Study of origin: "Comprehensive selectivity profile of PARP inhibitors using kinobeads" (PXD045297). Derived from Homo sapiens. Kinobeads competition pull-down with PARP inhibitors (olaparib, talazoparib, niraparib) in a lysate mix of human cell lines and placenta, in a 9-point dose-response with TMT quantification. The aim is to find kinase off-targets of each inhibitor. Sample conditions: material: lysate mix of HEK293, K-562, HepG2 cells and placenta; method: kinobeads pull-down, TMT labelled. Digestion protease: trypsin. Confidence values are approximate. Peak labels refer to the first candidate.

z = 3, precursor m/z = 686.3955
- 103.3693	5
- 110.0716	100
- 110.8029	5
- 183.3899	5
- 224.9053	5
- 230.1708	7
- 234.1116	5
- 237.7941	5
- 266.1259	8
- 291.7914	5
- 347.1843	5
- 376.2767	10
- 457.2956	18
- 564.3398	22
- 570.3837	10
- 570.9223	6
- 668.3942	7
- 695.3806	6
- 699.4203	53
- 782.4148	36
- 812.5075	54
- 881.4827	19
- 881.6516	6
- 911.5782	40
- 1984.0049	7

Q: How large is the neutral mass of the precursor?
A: A neutral mass of 2056.165 Da follows from (m/z − 1.00728) × 3.

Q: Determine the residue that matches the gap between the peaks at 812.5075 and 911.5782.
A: Delta = 99.0707; match: valine (V) (residue mass 99.0684).

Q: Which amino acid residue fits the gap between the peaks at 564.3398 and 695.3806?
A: A gap of 131.0408 fits methionine (M), residue mass 131.0405.

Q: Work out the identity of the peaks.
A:
imm. H	110.07
cleaved tag	230.17
HQ internal	266.13
y1	376.28
b2	457.30
y3	564.34
b3	570.38
y4	695.38
b4	699.42
y5	782.41
b5	812.51
y6	881.48
b6	911.58

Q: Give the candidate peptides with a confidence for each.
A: (+229.16)-NIIELVHQVSMGMK(+229.16) (0.99)

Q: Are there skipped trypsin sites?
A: Missed cleavages: none.

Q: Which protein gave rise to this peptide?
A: Tyrosine-protein kinase SYK (SYK, P43405), residues 470 to 483.